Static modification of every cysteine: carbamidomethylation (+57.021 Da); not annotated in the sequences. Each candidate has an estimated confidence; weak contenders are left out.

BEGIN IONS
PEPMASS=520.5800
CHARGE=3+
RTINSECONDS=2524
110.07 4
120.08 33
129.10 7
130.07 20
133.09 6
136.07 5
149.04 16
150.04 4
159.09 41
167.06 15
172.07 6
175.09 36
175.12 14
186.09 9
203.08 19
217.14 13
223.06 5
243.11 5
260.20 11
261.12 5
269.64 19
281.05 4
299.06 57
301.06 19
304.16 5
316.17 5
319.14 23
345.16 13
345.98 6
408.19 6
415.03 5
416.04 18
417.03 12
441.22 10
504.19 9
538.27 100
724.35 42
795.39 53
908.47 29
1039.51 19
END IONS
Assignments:
175.12: y1
304.16: y2
441.22: y3
538.27: y4
269.64: y4++
724.35: y5
795.39: y6
908.47: y7
1039.51: y8
203.08: b2
261.12: y4-NH3++
504.19: b5-NH3
175.09: a2
172.07: int NG
186.09: int AN
243.11: int ANG
316.17: int MLA
319.14: int NGF
110.07: H immonium
120.08: F immonium
159.09: W immonium
Assignment: MANGFMLAWPHER
Confidence: secure
Competing matches: none
PTMs: none | Elemental formula: C70H102N20O17S2 | Monoisotopic mass: 1558.7173 Da | Cleavages seen: 9 of 12 | Measured neutral mass: 1558.718 Da

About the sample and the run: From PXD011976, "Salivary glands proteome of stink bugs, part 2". Sample source (organism): Nezara viridula. Conditions of this sample: material: salivary glands; sex and stage: mature female; extract: soluble protein extract, trypsin digest. The enzyme used for digestion was trypsin. Instrument | Q Exactive Plus.